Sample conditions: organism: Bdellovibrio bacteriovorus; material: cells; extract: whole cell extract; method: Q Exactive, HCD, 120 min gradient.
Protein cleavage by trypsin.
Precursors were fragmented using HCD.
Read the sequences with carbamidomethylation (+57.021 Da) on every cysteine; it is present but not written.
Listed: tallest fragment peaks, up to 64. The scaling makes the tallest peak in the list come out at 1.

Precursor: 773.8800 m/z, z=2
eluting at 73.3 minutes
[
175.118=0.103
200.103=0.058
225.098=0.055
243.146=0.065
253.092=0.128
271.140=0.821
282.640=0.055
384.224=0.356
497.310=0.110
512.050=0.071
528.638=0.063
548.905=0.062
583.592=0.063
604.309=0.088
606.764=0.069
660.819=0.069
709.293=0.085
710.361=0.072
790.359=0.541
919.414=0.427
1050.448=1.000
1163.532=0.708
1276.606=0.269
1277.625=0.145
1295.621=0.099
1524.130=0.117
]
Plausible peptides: {"AAQIIMEGETQAER": 0.99}
Formula: C63H107N19O24S | Calculated monoisotopic mass: 1545.7457 Da | Protein match: FHA domain-containing protein (B9G79_12875, A0A1Z3NAB8) | Protein positions: 157-170 | Protein's organism: Bdellovibrio bacteriovorus | Measured neutral mass: 1545.745 Da | Order not fixed by the main ion series: A1-Q3, G8-E9, T10-E13
Peak assignments: y1 at 175.118 | y5 at 604.309 | y7 at 790.359 | y8 at 919.414 | y9 at 1050.448 | y10 at 1163.532 | y11 at 1276.606 | b3 at 271.140 | b4 at 384.224 | b5 at 497.310 | a3 at 243.146 | int. AQ at 200.103